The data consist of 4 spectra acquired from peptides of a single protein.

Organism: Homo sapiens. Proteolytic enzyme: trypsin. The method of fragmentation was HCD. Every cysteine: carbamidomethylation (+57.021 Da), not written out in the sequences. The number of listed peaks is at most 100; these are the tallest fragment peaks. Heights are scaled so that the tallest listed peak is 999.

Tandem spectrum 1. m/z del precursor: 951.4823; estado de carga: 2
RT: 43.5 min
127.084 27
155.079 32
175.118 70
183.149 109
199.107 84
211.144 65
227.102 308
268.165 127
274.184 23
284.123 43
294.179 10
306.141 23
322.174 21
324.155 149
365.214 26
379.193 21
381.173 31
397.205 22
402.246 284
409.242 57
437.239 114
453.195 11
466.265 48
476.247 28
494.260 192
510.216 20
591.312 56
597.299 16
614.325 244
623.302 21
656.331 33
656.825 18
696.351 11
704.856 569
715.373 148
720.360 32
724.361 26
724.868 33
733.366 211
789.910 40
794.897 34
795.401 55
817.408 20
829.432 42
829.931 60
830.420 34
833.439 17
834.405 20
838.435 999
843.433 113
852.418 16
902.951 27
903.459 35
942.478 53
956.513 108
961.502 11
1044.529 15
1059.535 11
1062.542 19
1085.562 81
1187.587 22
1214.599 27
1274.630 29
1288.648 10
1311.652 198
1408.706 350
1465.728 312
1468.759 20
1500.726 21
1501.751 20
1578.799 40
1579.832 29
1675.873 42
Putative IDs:
1. PEPLGPPEELQTPDGAVR, probability 99%
Assigned peaks: {"175.12": "y1+", "274.18": "y2+", "402.25": "y4+", "614.33": "y6+", "715.37": "y7+", "843.43": "y8+", "956.51": "y9+", "1085.56": "y10+", "1214.60": "y11+", "1311.65": "y12+", "656.33": "y12++", "1408.71": "y13+", "704.86": "y13++", "1465.73": "y14+", "733.37": "y14++", "1578.80": "y15+", "789.91": "y15++", "1675.87": "y16+", "838.44": "y16++", "902.95": "y17++", "227.10": "b2+", "324.16": "b3+", "437.24": "b4+", "494.26": "b5+", "591.31": "b6+", "817.41": "b8+", "1059.54": "b10+", "1187.59": "b11+", "1288.65": "b12+", "1500.73": "b14+", "597.30": "y6-NH3+", "724.36": "y14-H2O++", "829.43": "y16-H2O++", "306.14": "b3-H2O+", "476.25": "b5-H2O+", "199.11": "a2+", "409.24": "a4+", "466.27": "a5+", "942.48": "precursor-H2O++", "183.15": "int. PL-CO", "211.14": "int. PL", "268.17": "int. PLG", "381.17": "int. GPPE", "397.21": "int. EPLG", "453.20": "int. PPEE", "724.87": "y14-H2O++ M+1", "829.93": "y16-H2O++ M+1", "903.46": "y17++ M+1"}

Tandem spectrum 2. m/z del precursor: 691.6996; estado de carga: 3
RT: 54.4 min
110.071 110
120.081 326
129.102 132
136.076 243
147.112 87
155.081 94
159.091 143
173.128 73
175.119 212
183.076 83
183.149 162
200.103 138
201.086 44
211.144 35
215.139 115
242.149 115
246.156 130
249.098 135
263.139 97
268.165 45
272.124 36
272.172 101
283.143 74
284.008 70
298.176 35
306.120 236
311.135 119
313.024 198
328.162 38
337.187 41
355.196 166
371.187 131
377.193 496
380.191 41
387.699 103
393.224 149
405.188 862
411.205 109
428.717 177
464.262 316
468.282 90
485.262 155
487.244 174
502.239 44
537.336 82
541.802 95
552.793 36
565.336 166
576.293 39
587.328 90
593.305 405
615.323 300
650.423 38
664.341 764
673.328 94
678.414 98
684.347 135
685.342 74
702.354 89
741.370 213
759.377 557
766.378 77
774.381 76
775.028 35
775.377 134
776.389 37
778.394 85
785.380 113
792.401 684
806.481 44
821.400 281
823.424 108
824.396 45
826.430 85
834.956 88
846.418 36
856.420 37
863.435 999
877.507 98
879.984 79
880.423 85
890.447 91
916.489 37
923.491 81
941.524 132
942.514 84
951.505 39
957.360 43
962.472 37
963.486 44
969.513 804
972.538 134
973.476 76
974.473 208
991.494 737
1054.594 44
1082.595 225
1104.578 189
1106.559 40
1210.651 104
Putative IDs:
1. (pyro)-QHGVPLSGPLIQAQAEAFAR, probability 99%
Assigned peaks: {"175.12": "y1+", "246.16": "y2+", "393.22": "y3+", "464.26": "y4+", "593.31": "y5+", "664.34": "y6+", "792.40": "y7+", "863.44": "y8+", "991.49": "y9+", "1104.58": "y10+", "552.79": "y10++", "834.96": "y16++", "249.10": "b2+", "306.12": "b3+", "405.19": "b4+", "502.24": "b5+", "615.32": "b6+", "702.35": "b7+", "759.38": "b8+", "380.19": "b8++", "428.72": "b9++", "969.51": "b10+", "485.26": "b10++", "1082.60": "b11+", "541.80": "b11++", "1210.65": "b12+", "774.38": "y7-H2O+", "775.38": "y7-NH3+", "387.70": "y7-H2O++", "973.48": "y9-H2O+", "974.47": "y9-NH3+", "487.24": "y9-H2O++", "684.35": "b7-H2O+", "741.37": "b8-H2O+", "371.19": "b8-H2O++", "951.51": "b10-H2O+", "377.19": "a4+", "587.33": "a6+", "941.52": "a10+", "155.08": "int. GP", "183.08": "int. AE-H2O", "183.15": "int. PL-CO", "200.10": "int. QA", "201.09": "int. AE", "211.14": "int. PL", "242.15": "int. IQ", "268.17": "int. GPL", "272.12": "int. AEA", "298.18": "int. PLS", "328.16": "int. QAQ", "355.20": "int. PLSG", "565.34": "int. PLSGPL", "110.07": "immonium H", "120.08": "immonium F"}

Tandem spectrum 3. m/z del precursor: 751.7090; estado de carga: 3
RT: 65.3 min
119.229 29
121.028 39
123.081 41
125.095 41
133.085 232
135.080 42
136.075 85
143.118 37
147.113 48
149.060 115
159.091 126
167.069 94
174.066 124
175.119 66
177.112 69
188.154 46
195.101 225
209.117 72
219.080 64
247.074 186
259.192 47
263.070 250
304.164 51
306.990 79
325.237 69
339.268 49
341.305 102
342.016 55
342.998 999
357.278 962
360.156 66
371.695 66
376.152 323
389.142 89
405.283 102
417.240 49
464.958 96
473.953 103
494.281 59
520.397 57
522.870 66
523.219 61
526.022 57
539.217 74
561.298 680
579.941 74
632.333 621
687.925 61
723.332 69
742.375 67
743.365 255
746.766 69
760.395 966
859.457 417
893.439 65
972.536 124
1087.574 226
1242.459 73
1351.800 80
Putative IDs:
1. DM(ox)LYLAGLSWDLVQAGSIER, probability 99%
Assigned peaks: {"175.12": "y1+", "304.16": "y2+", "417.24": "y3+", "561.30": "y5+", "632.33": "y6+", "760.40": "y7+", "859.46": "y8+", "972.54": "y9+", "1087.57": "y10+", "263.07": "b2+", "376.15": "b3+", "539.22": "b4+", "723.33": "b6+", "893.44": "b8+", "742.38": "y7-H2O+", "743.37": "y7-NH3+", "371.70": "y7-H2O++", "389.14": "int. SWD", "136.08": "immonium Y", "159.09": "immonium W"}

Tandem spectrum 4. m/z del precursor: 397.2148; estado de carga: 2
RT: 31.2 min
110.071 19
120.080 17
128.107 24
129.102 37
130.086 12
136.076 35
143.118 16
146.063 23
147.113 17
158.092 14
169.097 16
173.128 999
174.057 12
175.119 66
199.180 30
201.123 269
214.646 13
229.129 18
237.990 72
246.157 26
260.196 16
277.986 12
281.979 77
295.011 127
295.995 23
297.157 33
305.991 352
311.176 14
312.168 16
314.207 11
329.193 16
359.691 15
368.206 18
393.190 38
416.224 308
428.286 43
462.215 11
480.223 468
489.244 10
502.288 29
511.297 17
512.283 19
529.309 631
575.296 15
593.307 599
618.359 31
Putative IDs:
1. SLISM(ox)AR, probability 99%
Assigned peaks: {"175.12": "y1+", "246.16": "y2+", "393.19": "y3+", "480.22": "y4+", "593.31": "y5+", "297.16": "y5++", "201.12": "b2+", "314.21": "b3+", "158.09": "y1-NH3+", "229.13": "y2-NH3+", "329.19": "y3-CH4SO+", "416.22": "y4-CH4SO+", "462.22": "y4-H2O+", "529.31": "y5-CH4SO+", "575.30": "y5-H2O+", "173.13": "a2+"}

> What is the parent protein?
Tigger transposable element-derived protein 5 (TIGD5, Q53EQ6).

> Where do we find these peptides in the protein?
QHGVPLSGPLIQAQAEAFAR (137-156), PEPLGPPEELQTPDGAVR (383-400), DMLYLAGLSWDLVQAGSIER (456-475), SLISMAR (620-626).

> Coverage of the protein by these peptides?
10%, that is 65 of 642 residues.